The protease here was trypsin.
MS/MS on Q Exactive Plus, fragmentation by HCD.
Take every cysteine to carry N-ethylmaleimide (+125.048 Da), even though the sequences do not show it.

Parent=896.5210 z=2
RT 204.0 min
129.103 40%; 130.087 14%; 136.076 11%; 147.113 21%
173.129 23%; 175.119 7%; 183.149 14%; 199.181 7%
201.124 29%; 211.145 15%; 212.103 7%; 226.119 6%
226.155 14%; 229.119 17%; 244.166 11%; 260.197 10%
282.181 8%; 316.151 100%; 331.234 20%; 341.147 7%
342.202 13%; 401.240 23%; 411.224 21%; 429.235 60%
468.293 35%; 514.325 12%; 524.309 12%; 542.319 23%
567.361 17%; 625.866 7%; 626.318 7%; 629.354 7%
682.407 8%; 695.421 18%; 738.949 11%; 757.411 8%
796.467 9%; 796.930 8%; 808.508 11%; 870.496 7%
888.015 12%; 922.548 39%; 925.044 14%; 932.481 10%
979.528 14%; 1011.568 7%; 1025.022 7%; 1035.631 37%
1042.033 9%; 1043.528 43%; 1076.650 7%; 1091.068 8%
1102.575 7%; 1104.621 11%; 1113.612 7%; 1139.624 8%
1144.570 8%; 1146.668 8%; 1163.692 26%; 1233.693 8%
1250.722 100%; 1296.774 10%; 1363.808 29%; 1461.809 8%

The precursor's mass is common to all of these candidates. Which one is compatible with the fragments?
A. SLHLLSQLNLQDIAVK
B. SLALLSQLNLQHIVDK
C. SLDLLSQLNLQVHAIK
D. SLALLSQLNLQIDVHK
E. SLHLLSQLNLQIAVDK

C, SLDLLSQLNLQVHAIK. Series b and y, matched ions: 3 for A, 3 for B, 24 for C, 3 for D and 3 for E.

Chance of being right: 0.99
Ions assigned: y1-H2O+ at 129.10 | y1-NH3+ at 130.09 | y1+ at 147.11 | a2+ at 173.13 | b2+ at 201.12 | internal LD at 229.12 | y2+ at 260.20 | b3+ at 316.15 | y3+ at 331.23 | internal LDL at 342.20 | a4+ at 401.24 | b4-H2O+ at 411.22 | b4+ at 429.24 | y4+ at 468.29 | a5+ at 514.33 | b5-H2O+ at 524.31 | b5+ at 542.32 | y5+ at 567.36 | y11++ at 625.87 | b6+ at 629.35 | y12++ at 682.41 | y6+ at 695.42 | y13++ at 738.95 | b7+ at 757.41 | y14++ at 796.47 | y7+ at 808.51 | b8+ at 870.50 | p-NH3++ at 888.02 | y8+ at 922.55 | y9+ at 1035.63 | y10-NH3+ at 1146.67 | y10+ at 1163.69 | y11-NH3+ at 1233.69 | y11+ at 1250.72 | y12+ at 1363.81 | b13+ at 1461.81